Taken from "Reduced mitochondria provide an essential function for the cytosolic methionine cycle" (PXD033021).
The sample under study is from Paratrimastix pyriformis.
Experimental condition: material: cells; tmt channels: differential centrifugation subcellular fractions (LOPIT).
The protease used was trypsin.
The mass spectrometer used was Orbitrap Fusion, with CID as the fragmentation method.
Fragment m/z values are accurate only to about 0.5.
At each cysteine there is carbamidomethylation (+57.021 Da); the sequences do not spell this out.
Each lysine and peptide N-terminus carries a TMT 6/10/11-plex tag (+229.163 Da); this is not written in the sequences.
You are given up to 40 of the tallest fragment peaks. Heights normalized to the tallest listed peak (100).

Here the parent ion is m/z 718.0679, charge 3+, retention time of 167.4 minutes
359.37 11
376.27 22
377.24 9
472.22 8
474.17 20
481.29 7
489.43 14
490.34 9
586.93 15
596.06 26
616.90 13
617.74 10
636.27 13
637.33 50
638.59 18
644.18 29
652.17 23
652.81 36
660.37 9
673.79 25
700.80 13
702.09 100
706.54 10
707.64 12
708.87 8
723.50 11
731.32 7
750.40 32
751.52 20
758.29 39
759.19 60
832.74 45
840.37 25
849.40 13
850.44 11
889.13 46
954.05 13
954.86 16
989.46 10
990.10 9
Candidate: FLAVATEGGDLVLYDLAR (99%)
PTMs: only the fixed ones | Elemental formula: C96[13C]4H159N22[15N]O29 | Calculated mass: 2151.1779 Da | Precursor mass error: +1.9 ppm | Share of listed intensity explained: 56% | Bonds covered: 12 of 17 | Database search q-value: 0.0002 | From protein: Clathrin heavy chain (PAPYR_3055, A0ABQ8UVL9) | Residues: 500-517 | Species: Paratrimastix pyriformis | Precursor neutral mass: 2151.182 Da
Identified fragments: 359.37 [y3], 472.22 [b2-H2O], 474.17 [y4], 481.29 [b7 2+], 586.93 [b10-H2O 2+], 596.06 [b10 2+], 637.33 [y5], 652.81 [b11 2+], 660.37 [b4], 702.09 [b12 2+], 731.32 [b5], 750.40 [y6], 751.52 [y6 isotope], 758.29 [b13 2+], 832.74 [b6], 840.37 [b14 2+], 849.40 [y7], 954.05 [b16 2+], 989.46 [b17 2+]